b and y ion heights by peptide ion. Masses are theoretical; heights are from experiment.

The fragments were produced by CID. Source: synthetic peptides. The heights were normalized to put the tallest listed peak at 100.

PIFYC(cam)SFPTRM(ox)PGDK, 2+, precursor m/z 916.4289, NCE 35
358.213 / 13% "b3"
416.214 / 27% "y4"
563.249 / 7% "y5"
681.307 / 13% "b5"
708.826 / 13% "b11++"
719.350 / 7% "y6"
737.826 / 20% "y12++"
768.339 / 7% "b6"
811.361 / 100% "y13++"
820.398 / 13% "y7"
843.376 / 73% "b14++"
867.903 / 13% "y14++"
1064.519 / 13% "y9"
1151.551 / 20% "y10"
1269.609 / 20% "b10"
1311.582 / 13% "y11"
1416.644 / 40% "b11"
1474.645 / 7% "y12"
1621.714 / 7% "y13"

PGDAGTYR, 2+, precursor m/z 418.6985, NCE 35
155.081 / 15% "b2"
175.119 / 10% "y1"
270.108 / 62% "b3"
338.182 / 9% "y2"
341.146 / 39% "b4"
398.167 / 8% "b5"
439.230 / 12% "y3"
496.251 / 93% "y4"
499.215 / 2% "b6"
567.289 / 61% "y5"
662.278 / 1% "b7"
682.315 / 67% "y6"
739.337 / 100% "y7"

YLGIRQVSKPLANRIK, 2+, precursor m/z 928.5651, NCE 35
277.155 / 1% "b2"
334.176 / 4% "b3"
416.298 / 3% "y3"
447.260 / 1% "b4"
513.825 / 2% "y9++"
530.341 / 2% "y4"
601.378 / 4% "y5"
603.361 / 19% "b5"
663.898 / 1% "b12++"
705.439 / 3% "y12++"
714.462 / 4% "y6"
720.920 / 1% "b13++"
731.420 / 5% "b6"
761.981 / 3% "y13++"
790.491 / 28% "y14++"
798.970 / 100% "b14++"
811.515 / 30% "y7"
830.488 / 9% "b7"
847.033 / 13% "y15++"
855.512 / 71% "b15++"
917.520 / 2% "b8"
939.610 / 7% "y8"
1026.642 / 15% "y9"
1045.615 / 27% "b9"
1125.710 / 17% "y10"
1142.668 / 1% "b10"
1253.769 / 22% "y11"
1255.752 / 10% "b11"
1326.789 / 6% "b12"
1440.832 / 5% "b13"

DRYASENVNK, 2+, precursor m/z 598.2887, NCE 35
261.156 / 13% "y2"
272.135 / 5% "b2"
360.224 / 3% "y3"
435.199 / 1% "b3"
468.215 / 4% "b8++"
474.267 / 10% "y4"
506.236 / 5% "b4"
525.236 / 2% "b9++"
540.775 / 100% "y9++"
593.268 / 2% "b5"
690.342 / 4% "y6"
722.310 / 16% "b6"
761.379 / 3% "y7"
836.353 / 14% "b7"
924.442 / 5% "y8"
935.422 / 35% "b8"
1049.465 / 24% "b9"

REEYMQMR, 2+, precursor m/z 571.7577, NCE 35
175.119 / 27% "y1"
283.133 / 4% "y4++"
286.151 / 20% "b2"
289.632 / 20% "b4++"
306.159 / 6% "y2"
355.152 / 6% "b5++"
415.194 / 63% "b3"
419.182 / 8% "b6++"
429.186 / 4% "y6++"
434.218 / 12% "y3"
484.702 / 8% "b7++"
493.707 / 4% "y7++"
565.258 / 31% "y4"
578.257 / 22% "b4"
709.297 / 69% "b5"
728.322 / 100% "y5"
837.356 / 84% "b6"
857.364 / 61% "y6"
968.396 / 90% "b7"
986.407 / 78% "y7"

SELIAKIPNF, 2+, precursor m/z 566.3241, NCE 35
217.082 / 16% "b2"
280.129 / 3% "y2"
330.166 / 43% "b3"
377.182 / 72% "y3"
378.237 / 12% "b7++"
401.745 / 2% "y7++"
426.763 / 3% "b8++"
443.250 / 35% "b4"
458.287 / 27% "y8++"
483.785 / 16% "b9++"
490.266 / 14% "y4"
514.287 / 18% "b5"
522.808 / 7% "y9++"
618.361 / 31% "y5"
642.382 / 11% "b6"
689.398 / 100% "y6"
755.466 / 91% "b7"
802.482 / 45% "y7"
852.519 / 3% "b8"
915.566 / 24% "y8"
966.562 / 5% "b9"

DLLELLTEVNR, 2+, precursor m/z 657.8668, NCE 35
229.118 / 10% "b2"
289.162 / 24% "y2"
342.202 / 13% "b3"
388.230 / 42% "y3"
471.245 / 24% "b4"
487.269 / 3% "y8++"
517.273 / 57% "y4"
543.811 / 19% "y9++"
584.329 / 49% "b5"
600.353 / 15% "y10++"
618.321 / 100% "y5"
697.413 / 73% "b6"
731.405 / 59% "y6"
798.461 / 46% "b7"
844.489 / 39% "y7"
927.503 / 21% "b8"
973.531 / 32% "y8"
1026.572 / 39% "b9"
1086.615 / 8% "y9"
1140.615 / 12% "b10"

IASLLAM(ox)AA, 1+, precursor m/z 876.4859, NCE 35
308.127 / 2% "y3"
379.165 / 6% "y4"
385.245 / 4% "b4"
492.249 / 8% "y5"
498.329 / 11% "b5"
569.366 / 15% "b6"
605.333 / 8% "y6"
692.365 / 21% "y7"
716.401 / 48% "b7"
763.402 / 2% "y8"
787.438 / 100% "b8"

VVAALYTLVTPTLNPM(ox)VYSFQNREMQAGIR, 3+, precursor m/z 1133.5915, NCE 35
537.777 / 2% "y9++"
617.366 / 1% "b6"
718.413 / 2% "b7"
831.497 / 8% "b8"
930.566 / 8% "b9"
1028.988 / 6% "y17++"
1031.614 / 13% "b10"
1184.580 / 100% "y20++"
1235.104 / 64% "y21++"
1284.639 / 55% "y22++"
1341.181 / 15% "y23++"
1342.798 / 5% "b13"
1391.704 / 15% "y24++"